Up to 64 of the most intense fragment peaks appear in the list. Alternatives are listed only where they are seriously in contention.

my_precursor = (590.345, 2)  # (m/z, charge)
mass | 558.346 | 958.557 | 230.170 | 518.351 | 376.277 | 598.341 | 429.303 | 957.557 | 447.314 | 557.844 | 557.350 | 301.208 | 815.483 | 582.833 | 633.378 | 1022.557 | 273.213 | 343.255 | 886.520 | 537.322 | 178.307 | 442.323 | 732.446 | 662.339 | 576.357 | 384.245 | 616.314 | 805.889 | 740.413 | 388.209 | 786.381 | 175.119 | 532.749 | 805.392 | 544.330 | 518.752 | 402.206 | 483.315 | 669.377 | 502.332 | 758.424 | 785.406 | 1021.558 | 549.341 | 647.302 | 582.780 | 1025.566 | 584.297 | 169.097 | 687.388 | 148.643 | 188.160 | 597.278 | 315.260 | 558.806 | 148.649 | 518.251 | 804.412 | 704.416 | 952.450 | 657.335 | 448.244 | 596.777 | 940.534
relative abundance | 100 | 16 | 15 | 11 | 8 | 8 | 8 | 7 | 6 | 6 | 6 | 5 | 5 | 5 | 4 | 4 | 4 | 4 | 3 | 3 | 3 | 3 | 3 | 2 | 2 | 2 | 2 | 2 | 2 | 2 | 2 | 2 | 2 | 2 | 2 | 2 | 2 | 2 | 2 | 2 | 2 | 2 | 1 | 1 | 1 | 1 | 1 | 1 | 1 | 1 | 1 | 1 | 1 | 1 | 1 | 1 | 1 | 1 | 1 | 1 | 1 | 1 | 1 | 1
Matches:
#1 [TMT6plex]-AM[Oxidation]VDAAK[TMT6plex] [firm, 99%]
PTMs: a TMT 6/10/11-plex tag on the N-terminus, oxidation on M2 and a TMT 6/10/11-plex tag on K7
Calculated monoisotopic mass: 1178.6735 Da
Share of listed intensity explained: 63%
Bonds covered: 6 of 6
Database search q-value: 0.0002
Residues the ladder does not order: none
Interpreted peaks: 230.170 (cleaved tag), 273.213 (a1), 301.208 (b1), 376.277 (y1), 384.245 (b2-CH4SO), 429.303 (y2-H2O), 447.314 (y2), 448.244 (b2), 483.315 (b3-CH4SO), 518.351 (y3), 558.346 (precursor-CH4SO²⁺), 598.341 (b4-CH4SO), 633.378 (y4), 662.339 (b4), 669.377 (b5-CH4SO), 732.446 (y5), 740.413 (b6-CH4SO), 804.412 (b6), 815.483 (y6-CH4SO)

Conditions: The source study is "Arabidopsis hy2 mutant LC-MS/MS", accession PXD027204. The material is from Arabidopsis thaliana. The sample: strain: Col-4; material: seedlings; genotype: wild type; medium: half-strength Murashige and Skoog, 1% sucrose, agar; fraction: 5. The peptides come from proteins digested with trypsin. Measured on Orbitrap Fusion Lumos (HCD).